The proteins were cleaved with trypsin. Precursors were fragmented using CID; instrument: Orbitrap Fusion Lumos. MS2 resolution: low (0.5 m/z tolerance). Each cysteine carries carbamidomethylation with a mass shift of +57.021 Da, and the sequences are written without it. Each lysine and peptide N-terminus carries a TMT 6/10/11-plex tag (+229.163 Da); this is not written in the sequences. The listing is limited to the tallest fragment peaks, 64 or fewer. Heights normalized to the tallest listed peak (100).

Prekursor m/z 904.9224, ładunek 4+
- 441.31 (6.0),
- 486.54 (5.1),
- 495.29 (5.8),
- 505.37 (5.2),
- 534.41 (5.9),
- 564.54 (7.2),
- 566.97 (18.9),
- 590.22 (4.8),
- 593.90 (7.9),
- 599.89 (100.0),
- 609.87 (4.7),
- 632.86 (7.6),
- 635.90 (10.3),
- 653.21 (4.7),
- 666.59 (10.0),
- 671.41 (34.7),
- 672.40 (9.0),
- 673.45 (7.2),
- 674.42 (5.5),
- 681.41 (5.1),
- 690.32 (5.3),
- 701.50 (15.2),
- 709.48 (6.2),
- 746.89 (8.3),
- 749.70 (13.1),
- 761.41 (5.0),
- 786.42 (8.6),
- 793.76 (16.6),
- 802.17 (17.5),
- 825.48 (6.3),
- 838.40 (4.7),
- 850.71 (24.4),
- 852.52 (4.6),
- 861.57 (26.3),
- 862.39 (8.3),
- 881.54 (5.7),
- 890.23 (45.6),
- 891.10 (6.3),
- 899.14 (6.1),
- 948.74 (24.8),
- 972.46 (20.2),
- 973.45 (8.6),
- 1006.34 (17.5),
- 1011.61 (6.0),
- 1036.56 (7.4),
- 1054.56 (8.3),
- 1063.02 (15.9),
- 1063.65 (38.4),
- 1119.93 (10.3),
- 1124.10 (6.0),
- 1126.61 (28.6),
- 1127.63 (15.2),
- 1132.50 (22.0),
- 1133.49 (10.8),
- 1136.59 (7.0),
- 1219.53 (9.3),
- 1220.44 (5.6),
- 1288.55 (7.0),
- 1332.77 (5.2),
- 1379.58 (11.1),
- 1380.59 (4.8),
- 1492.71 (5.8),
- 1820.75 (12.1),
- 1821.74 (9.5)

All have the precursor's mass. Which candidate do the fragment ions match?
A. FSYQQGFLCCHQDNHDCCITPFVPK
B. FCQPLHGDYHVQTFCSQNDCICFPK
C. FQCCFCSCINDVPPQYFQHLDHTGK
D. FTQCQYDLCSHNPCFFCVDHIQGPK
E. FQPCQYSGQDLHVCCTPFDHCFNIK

(C)

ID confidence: 99%
Peak assignments: 599.89 = y_13+++, 890.23 = y_13-H2O++, 671.41 = y_4+, 861.57 = b_11++, 948.74 = y_14++, 850.71 = y_12++, 1132.50 = b_6+, 972.46 = b_5+, 1006.34 = y_15++, 802.17 = y_11++, 1063.02 = y_16++ or b_15-H2O++, 1820.75 = b_12+, 1379.58 = b_8+, 1133.49 = b_6+ M+1, 1119.93 = y_17++, 1821.74 = b_12+ M+1, 1219.53 = b_7+, 672.40 = y_4+ M+1, 973.45 = b_5+ M+1, 786.42 = y_5+, 746.89 = y_17+++ or b_9++, 632.86 = y_14+++, 1036.56 = y_7+, 825.48 = b_4+, 899.14 = y_13++, 534.41 = y_3+, 1492.71 = b_9+, 881.54 = y_6-H2O+, 1220.44 = b_7+ M+1, 690.32 = b_8++, 505.37 = b_2+, 1380.59 = b_8+ M+1